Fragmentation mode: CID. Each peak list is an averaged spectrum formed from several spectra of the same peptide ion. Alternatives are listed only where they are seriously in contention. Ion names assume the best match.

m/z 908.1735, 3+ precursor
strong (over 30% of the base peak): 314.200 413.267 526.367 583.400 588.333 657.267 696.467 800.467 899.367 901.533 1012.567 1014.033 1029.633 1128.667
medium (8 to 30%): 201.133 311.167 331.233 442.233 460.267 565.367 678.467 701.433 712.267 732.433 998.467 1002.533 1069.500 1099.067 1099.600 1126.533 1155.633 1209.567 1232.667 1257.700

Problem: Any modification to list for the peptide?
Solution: Yes, list carbamidomethylation on C11.

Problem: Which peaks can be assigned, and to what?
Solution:
y3: 331.23
y4: 460.27
y5: 588.33
y6: 701.43
y7: 800.47
y8: 901.53
y9: 1029.63
y10: 1128.67
y11: 1257.70
y18^2: 1014.03
y20^2: 1099.07
y21^2: 1155.63
b3: 314.20
b4: 413.27
b5: 526.37
b6: 583.40
b7: 696.47
y9-NH3: 1012.57
b6-H2O: 565.37
b7-H2O: 678.47
internal PVN: 311.17
internal LQEA: 442.23
internal PVNC(cam)GE: 657.27

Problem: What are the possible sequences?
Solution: SLLVIGIPVNC(cam)GELEVQTVLQEALK
Chance of being right: 99%